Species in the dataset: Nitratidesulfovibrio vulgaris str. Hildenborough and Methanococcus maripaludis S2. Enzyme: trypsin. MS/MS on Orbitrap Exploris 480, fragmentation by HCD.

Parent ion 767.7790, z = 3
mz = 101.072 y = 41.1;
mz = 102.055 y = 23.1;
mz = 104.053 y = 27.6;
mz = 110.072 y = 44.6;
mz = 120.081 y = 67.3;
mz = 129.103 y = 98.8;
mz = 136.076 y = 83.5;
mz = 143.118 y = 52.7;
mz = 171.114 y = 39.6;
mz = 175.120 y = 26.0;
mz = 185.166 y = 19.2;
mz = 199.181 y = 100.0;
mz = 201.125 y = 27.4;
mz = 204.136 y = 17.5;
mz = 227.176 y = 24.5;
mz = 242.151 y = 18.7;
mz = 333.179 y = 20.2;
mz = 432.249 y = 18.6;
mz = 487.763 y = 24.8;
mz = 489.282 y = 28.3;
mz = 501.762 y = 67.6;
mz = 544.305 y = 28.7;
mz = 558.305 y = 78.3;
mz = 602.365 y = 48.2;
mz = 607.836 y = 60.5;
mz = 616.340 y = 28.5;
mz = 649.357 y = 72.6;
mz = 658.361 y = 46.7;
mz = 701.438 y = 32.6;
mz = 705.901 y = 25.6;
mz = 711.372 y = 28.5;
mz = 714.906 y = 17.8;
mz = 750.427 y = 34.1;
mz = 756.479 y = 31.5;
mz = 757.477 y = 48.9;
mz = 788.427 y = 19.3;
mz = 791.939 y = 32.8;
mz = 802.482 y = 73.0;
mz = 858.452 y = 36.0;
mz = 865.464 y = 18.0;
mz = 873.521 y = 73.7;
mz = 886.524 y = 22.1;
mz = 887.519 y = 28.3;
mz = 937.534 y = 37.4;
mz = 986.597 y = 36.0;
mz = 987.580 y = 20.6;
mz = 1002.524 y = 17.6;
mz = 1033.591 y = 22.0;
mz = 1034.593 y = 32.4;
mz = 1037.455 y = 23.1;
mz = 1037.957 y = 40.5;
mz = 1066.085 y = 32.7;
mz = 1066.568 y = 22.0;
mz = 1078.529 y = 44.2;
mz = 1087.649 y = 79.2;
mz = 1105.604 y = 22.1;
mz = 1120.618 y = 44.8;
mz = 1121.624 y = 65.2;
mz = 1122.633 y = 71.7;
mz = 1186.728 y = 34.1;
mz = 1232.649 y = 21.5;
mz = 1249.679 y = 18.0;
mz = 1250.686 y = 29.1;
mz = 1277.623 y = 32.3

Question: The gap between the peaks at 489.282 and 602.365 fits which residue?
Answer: Observed 113.083, residue mass 113.084, matched to leucine or isoleucine (L/I).

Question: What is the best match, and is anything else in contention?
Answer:
- GISAVGHGVSHLVTLATVIVSQR 0.98

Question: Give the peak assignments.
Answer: {"y1": 175.12, "y4": 489.28, "y5": 602.37, "y6": 701.44, "y7": 802.48, "y8": 873.52, "y9": 986.60, "y10": 1087.65, "y11": 1186.73, "y18++": 937.53, "y22++": 1122.63, "b2": 171.11, "b10": 865.46, "b11": 1002.52, "b11++": 501.76, "b12++": 558.31, "b13++": 607.84, "b14++": 658.36, "b15++": 714.91, "b16++": 750.43, "b14-H2O++": 649.36, "b15-H2O++": 705.90, "b17-H2O++": 791.94, "a2": 143.12, "internal IS": 201.13, "imm. Q": 101.07, "imm. H": 110.07}

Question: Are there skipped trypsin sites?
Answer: It has none.

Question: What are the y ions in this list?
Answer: y1, y4, y5, y6, y7, y8, y9, y10, y11, y18 and y22.

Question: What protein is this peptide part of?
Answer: 2-oxoglutarate dehydrogenase, E3 component, lipoamide dehydrogenase (lpdA, Q72C61, Nitratidesulfovibrio vulgaris), residues 403 to 425.

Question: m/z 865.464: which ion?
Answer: m/z 865.464 represents b10, namely the first 10 residues (GISAVGHGVS), charge 1+.